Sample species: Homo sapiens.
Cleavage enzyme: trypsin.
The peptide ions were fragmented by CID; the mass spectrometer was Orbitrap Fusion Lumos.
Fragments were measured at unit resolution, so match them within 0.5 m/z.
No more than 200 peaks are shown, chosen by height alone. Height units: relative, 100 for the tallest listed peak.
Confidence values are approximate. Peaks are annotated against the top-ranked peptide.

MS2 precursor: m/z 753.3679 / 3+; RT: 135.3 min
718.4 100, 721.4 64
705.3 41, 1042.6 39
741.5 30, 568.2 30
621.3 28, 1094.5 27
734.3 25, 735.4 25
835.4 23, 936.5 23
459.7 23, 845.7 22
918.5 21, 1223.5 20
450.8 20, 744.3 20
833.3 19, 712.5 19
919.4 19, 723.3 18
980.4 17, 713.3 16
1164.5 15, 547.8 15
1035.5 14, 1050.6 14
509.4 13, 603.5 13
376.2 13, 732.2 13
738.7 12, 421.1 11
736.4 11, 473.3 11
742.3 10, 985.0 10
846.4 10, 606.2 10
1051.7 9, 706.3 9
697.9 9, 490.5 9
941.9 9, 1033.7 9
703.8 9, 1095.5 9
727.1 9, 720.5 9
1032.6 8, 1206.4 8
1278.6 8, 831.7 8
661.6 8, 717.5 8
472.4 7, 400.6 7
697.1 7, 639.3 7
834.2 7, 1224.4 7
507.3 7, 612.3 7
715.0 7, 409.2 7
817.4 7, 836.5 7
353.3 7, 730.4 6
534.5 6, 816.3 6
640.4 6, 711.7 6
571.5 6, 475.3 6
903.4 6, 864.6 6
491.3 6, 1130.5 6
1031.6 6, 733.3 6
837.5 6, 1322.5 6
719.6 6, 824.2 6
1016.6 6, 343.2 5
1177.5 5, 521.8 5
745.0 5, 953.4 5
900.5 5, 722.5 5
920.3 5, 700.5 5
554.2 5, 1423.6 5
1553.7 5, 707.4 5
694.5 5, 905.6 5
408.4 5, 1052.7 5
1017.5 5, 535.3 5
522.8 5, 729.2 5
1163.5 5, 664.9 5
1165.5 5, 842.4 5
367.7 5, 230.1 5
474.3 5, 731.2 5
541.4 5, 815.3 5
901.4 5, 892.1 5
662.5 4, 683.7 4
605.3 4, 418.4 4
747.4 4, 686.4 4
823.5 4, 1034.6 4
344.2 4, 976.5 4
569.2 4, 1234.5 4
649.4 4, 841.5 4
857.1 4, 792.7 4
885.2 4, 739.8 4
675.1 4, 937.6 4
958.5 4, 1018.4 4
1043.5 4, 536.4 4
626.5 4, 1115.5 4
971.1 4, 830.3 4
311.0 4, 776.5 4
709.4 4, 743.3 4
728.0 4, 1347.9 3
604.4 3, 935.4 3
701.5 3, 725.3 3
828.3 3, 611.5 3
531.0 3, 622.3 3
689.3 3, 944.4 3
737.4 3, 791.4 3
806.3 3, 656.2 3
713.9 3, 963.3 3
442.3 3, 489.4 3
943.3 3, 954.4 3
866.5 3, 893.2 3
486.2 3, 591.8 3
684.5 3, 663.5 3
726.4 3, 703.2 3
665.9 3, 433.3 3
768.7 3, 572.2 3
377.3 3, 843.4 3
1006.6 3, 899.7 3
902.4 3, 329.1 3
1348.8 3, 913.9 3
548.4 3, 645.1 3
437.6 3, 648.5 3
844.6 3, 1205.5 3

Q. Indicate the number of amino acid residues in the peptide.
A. 16 residues in total.

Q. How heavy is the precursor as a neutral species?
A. In daltons, 2257.082, from (m/z − 1.00728) × 3.

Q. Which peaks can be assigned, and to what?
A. 421.1 = y3, 568.2 = y4, 705.3 = y5, 833.3 = y6, 980.4 = y7, 1094.5 = y8, 547.8 = y8^2, 1223.5 = y9, 1322.5 = y10, 1423.6 = y11, 712.5 = y11^2, 507.3 = b2, 621.3 = b3, 734.3 = b4, 835.4 = b5, 936.5 = b6, 1035.5 = b7, 1164.5 = b8, 1278.6 = b9, 1553.7 = b11, 845.7 = b12^2, 985.0 = b14^2, 1042.6 = b15^2, 815.3 = y6-H2O, 1206.4 = y9-NH3, 817.4 = b5-H2O, 918.5 = b6-H2O, 569.2 = y4 13C, 622.3 = b3 13C, 706.3 = y5 13C, 834.2 = y6 13C, 836.5 = b5 13C, 937.6 = b6 13C, 1095.5 = y8 13C, 1165.5 = b8 13C, 1224.4 = y9 13C

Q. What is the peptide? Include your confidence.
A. (+229.16)-NYNITTVENFQHFMDR
Chance of being right: 99%
Other possibilities: none

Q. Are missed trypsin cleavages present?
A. None present.

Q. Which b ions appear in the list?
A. b2, b3, b4, b5, b6, b7, b8, b9, b11, b12, b14 and b15.

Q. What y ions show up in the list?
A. y3, y4, y5, y6, y7, y8, y9, y10 and y11.